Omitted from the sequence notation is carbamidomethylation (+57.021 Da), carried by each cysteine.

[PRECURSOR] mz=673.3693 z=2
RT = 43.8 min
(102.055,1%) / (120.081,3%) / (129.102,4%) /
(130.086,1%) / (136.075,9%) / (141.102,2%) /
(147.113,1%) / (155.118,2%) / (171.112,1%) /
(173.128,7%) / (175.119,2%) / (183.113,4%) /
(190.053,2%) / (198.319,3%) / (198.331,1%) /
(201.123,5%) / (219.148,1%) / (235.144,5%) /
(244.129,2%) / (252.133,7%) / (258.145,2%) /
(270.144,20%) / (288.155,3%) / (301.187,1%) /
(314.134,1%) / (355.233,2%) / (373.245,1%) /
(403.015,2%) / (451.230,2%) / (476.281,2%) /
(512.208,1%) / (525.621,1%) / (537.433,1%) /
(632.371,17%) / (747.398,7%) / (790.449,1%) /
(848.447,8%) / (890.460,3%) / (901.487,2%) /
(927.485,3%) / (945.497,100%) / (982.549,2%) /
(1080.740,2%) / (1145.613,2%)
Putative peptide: LSSLPTDGVTTVR
Match probability: 99%
Modifications: none | Monoisotopic mass: 1344.7249 Da | Precursor mass error: -0.6 ppm | Share of listed intensity explained: 74% | Protein's organism: Schistosoma mansoni | Residues the ladder does not order: L1-S2, G8-V9, T10-V12
Marked peaks:
mz,ion
173.128,a2
175.119,y1
183.113,b2-18
201.123,b2
258.145,int GVT
270.144,b3-18
288.155,b3
314.134,int PTD
476.281,y4
632.371,y6
747.398,y7
848.447,y8
927.485,y9-18
945.497,y9
1145.613,y11

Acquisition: The material is from Schistosoma mansoni. Dissected worm fragments were sonicated, denatured with RapiGest, reduced, alkylated and trypsin-digested; 700 ng of peptides per run were separated over a 90 min gradient on a Q Exactive HF in positive mode with Top16 DDA. The sample: material: esophageal fragment of adult worm; time: adult, 45 days after mouse infection. Protease for the digest: trypsin. Instrument | Q Exactive HF.